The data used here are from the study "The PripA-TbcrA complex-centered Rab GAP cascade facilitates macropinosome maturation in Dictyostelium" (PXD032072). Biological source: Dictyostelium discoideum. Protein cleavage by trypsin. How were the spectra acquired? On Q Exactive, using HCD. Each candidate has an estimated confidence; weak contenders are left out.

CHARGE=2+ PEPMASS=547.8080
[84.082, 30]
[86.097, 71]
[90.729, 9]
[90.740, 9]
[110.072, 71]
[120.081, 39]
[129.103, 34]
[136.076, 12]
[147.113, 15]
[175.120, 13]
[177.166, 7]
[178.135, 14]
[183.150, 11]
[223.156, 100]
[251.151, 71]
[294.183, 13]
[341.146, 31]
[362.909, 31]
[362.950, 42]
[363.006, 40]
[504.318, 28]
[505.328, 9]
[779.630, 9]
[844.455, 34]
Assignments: 147.113 y1 +K; 294.183 y2 +F; 504.318 y4 +PL; 844.455 y7 +PQD; 251.151 b2 +HL; 129.103 y1-18; 223.156 a2; 341.146 int. PQD; 84.082 imm(K-17); 86.097 imm(L/I); 110.072 imm(H); 120.081 imm(F)
Sequences that fit: {"HLPQDPLFK": 0.98}
Mods: none | Molecular formula: C52H79N13O13 | Theoretical neutral mass: 1093.5920 Da | Explained intensity: 72% | Cleavages seen: 4 of 8 | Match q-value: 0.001 | Protein match: Citrate synthase, mitochondrial (cs, Q553V1) | Location: 359-367 | Protein's organism: Dictyostelium discoideum | Precursor neutral mass: 1093.601 Da | Order not shown by the fragments: H1-L2, P3-D5, P6-L7